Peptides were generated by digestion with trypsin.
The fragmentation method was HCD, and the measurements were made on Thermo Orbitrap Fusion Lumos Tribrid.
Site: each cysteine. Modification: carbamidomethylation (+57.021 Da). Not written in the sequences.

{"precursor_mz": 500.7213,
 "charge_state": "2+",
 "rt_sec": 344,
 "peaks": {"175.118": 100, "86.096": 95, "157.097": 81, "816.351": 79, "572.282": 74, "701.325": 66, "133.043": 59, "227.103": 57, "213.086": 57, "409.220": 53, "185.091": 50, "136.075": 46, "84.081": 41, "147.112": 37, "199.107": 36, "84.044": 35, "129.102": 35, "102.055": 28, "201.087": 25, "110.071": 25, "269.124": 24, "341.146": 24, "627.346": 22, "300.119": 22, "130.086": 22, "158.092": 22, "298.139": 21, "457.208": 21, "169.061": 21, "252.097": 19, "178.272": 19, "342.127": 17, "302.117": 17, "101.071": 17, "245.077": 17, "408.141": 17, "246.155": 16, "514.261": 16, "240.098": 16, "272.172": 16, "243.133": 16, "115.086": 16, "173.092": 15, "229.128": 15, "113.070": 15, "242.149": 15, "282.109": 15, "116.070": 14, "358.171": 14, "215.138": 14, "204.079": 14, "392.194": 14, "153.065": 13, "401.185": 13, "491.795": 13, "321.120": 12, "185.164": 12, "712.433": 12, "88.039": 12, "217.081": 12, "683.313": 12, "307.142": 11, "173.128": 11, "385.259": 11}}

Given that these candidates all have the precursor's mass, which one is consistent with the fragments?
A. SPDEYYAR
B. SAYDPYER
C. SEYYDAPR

Best fit: A
Match counts for b and y ions: 9 for A, 2 for B and 4 for C.

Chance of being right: 0.99
Interpreted peaks:
  175.12 y1+
  246.16 y2+
  409.22 y3+
  572.28 y4+
  701.33 y5+
  816.35 y6+
  457.21 y7++
  185.09 b2+
  300.12 b3+
  158.09 y1-NH3+
  229.13 y2-NH3+
  392.19 y3-NH3+
  683.31 y5-H2O+
  282.11 b3-H2O+
  157.10 a2+
  342.13 internal-PDE
  408.14 internal-DEY
  84.04 imm. E-H2O
  88.04 imm. D
  102.06 imm. E
  136.08 imm. Y